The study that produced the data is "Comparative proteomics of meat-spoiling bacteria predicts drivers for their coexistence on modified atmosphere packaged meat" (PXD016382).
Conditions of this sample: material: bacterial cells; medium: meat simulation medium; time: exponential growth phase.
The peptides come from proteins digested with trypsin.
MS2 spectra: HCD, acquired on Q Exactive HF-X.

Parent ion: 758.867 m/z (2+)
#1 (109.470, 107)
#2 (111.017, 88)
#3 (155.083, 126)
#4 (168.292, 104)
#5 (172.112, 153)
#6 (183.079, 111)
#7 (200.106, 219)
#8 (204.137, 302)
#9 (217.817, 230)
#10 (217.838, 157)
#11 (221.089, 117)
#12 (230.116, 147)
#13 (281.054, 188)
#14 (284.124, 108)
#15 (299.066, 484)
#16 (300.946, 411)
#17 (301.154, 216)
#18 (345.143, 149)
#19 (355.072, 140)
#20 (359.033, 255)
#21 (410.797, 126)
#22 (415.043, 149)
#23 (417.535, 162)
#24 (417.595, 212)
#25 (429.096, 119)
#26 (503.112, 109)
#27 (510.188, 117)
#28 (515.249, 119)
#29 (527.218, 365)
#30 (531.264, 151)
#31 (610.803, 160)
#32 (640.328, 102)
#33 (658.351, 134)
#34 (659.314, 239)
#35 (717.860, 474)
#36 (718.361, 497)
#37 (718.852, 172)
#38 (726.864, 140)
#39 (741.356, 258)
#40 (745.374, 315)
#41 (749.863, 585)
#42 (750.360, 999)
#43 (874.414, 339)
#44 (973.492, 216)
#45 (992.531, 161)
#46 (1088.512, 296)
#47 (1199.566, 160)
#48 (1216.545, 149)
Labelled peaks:
204.14	y2 +GK
658.35	y6
745.37	y7 +S
874.41	y8 +E
973.49	y9 +V
1088.51	y10 +D
659.31	y12++ +TQ
200.11	b2 +QA
301.15	b3 +T
1199.57	y11-NH3
183.08	b2-NH3
284.12	b3-NH3
527.22	b5-NH3
172.11	a2
726.86	prec-CH4SO++
749.86	prec-H2O++
750.36	prec-NH3++
345.14	internal TQD
Leading candidate: QATQDVESGHM[Oxidation]IGK [high]
Modifications: oxidation on M11; Monoisotopic mass: 1515.6988 Da; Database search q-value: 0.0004; Taxon: Leuconostoc gelidum; Measured neutral mass: 1515.719 Da; Order not shown by the fragments: Q1-A2, G9-I12, G13-K14